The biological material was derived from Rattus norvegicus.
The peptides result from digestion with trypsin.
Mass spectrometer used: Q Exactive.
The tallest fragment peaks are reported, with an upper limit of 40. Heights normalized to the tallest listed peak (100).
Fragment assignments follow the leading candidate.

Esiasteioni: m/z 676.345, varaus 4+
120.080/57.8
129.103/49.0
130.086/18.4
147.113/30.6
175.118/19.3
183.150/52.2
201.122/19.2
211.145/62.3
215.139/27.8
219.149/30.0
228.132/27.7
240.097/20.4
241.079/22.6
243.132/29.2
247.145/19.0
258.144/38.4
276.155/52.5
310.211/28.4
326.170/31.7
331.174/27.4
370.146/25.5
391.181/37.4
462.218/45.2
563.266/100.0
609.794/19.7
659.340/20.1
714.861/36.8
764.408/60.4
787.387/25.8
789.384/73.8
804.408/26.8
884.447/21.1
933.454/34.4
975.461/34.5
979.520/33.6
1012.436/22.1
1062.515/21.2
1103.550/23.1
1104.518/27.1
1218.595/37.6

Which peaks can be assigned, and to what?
{"147.113": "y(1) +K", "276.155": "y(2) +E", "391.181": "y(3) +D", "462.218": "y(4) +A", "563.266": "y(5) +T", "804.408": "y(7) +QL", "933.454": "y(8) +E", "1062.515": "y(9) +E", "331.174": "b(3) +SSR", "789.384": "b(7)", "975.461": "b(8) +W", "1103.550": "b(9) +K", "1218.595": "b(10) +D", "609.794": "b(10)^2", "714.861": "b(12)^2 +PL", "764.408": "b(13)^2 +V", "129.103": "y(1)-H2O", "130.086": "y(1)-NH3", "258.144": "y(2)-H2O", "787.387": "y(7)-NH3", "183.150": "int PL-CO", "211.145": "int PL", "215.139": "int LT", "219.149": "int VF-CO", "243.132": "int LE", "247.145": "int VF", "310.211": "int PLV", "326.170": "int DPL", "120.080": "imm(F)"}

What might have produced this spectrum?
SSRPVFDWKDPLVLEEQLTADEK
How sure: 99%

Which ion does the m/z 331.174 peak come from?
The annotation at m/z 331.174 is b(3), which stands for the first 3 residues (SSR), charge 1+.

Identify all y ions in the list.
y1, y2, y3, y4, y5, y7, y8 and y9.

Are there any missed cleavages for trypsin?
Missed sites: 1, after K9.